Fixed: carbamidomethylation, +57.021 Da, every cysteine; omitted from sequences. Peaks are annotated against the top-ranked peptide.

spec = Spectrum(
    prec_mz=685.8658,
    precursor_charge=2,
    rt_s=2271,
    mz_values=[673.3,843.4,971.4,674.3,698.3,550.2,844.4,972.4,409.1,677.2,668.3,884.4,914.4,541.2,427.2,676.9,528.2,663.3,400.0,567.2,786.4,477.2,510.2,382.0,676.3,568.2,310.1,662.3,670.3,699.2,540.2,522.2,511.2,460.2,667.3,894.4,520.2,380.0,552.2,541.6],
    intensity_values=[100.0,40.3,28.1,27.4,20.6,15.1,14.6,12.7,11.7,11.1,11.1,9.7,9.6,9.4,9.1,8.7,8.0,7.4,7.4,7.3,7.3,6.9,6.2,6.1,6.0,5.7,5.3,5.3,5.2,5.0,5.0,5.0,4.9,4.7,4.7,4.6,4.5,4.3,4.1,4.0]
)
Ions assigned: y4 = 477.2; y6 = 673.3; y7 = 786.4; y8 = 843.4; y9 = 914.4; y10 = 971.4; y11 2+ = 550.2; b4 = 400.0; b6 = 528.2; b8 = 698.3; b10 = 894.4; y4-NH3 = 460.2; y11-H2O 2+ = 541.2; b6-H2O = 510.2; b7-H2O = 567.2; a8 = 670.3; p-H2O 2+ = 676.9; y6 isotope = 674.3; b8 isotope = 699.2; y8 isotope = 844.4; y10 isotope = 972.4
Best candidate: TGLQGAGIPVENSK
Est. probability: 99%
Elemental formula: C58H99N17O21
Monoisotopic mass: 1369.7201 Da
Error: -2.3 ppm
Share of listed intensity explained: 74%
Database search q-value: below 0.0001
Neutral mass: 1369.717 Da

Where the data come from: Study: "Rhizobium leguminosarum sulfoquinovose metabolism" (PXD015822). This one is from Rhizobium cf. leguminosarum. Sample conditions: material: whole cell lysate; treatment: sulfoquinovose. Proteins were subjected to digestion with trypsin. Mass spectrometer: LTQ Orbitrap Elite. Fragmentation method: CID. The fragment scans are low resolution (about ±0.5 m/z).